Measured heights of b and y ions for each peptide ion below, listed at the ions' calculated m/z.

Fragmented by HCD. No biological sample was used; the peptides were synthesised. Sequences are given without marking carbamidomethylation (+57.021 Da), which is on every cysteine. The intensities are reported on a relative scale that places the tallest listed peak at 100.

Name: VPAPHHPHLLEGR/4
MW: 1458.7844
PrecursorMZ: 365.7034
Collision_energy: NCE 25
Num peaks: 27
175.119 2 y1+
197.128 3 b2+
232.140 13 y2+
237.637 2 y4++
268.166 2 b3+
294.179 2 y5++
320.179 5 y8+++
361.183 21 y3+
362.709 9 y6++
365.218 2 b4+
365.865 13 y9+++
398.216 70 y10+++
410.224 1 b11+++
411.235 40 y7++
421.895 18 y11+++
437.228 3 b8++
454.246 80 y12+++
474.267 24 y4+
479.764 28 y8++
502.277 2 b5+
548.294 21 y9++
587.351 24 y5+
596.820 100 y10++
632.339 23 y11++
724.410 8 y6+
821.463 48 y7+
958.522 14 y8+

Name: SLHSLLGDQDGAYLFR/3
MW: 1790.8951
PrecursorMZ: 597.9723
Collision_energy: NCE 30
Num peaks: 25
175.119 13 y1+
201.123 8 b2+
299.671 4 y4++
322.187 20 y2+
338.182 10 b3+
412.219 9 b8++
425.214 10 b4+
435.271 35 y3+
476.248 8 b9++
485.243 3 y8++
533.762 4 b10++
538.298 20 b5+
562.273 5 b11++
598.335 100 y4+
651.382 26 b6+
669.372 20 y5+
708.404 14 b7+
726.393 55 y6+
823.431 24 b8+
841.420 40 y7+
951.489 10 b9+
969.479 4 y8+
1066.516 2 b10+
1123.538 4 b11+
1194.575 5 b12+

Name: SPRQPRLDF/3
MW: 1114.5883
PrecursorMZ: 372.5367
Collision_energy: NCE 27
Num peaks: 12
166.086 13 y1+
235.130 2 b4++
281.113 2 y2+
341.193 2 b3+
361.706 13 b6++
418.248 2 b7++
466.259 5 y7++
469.252 3 b4+
475.762 100 b8++
514.785 20 y8++
550.298 1 y4+
647.351 7 y5+

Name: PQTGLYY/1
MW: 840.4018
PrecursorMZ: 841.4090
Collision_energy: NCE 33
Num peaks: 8
182.081 2 y1+
226.119 100 b2+
327.166 52 b3+
345.145 31 y2+
384.188 48 b4+
497.272 40 b5+
616.298 3 y5+
660.335 16 b6+

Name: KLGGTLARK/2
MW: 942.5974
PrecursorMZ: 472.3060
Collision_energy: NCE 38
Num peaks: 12
147.113 13 y1+
242.186 5 b2+
299.208 2 b3+
303.214 2 y2+
399.253 2 b8++
408.259 9 y8++
487.335 3 y4+
588.383 3 y5+
645.404 7 y6+
702.426 100 y7+
797.499 3 b8+
815.510 56 y8+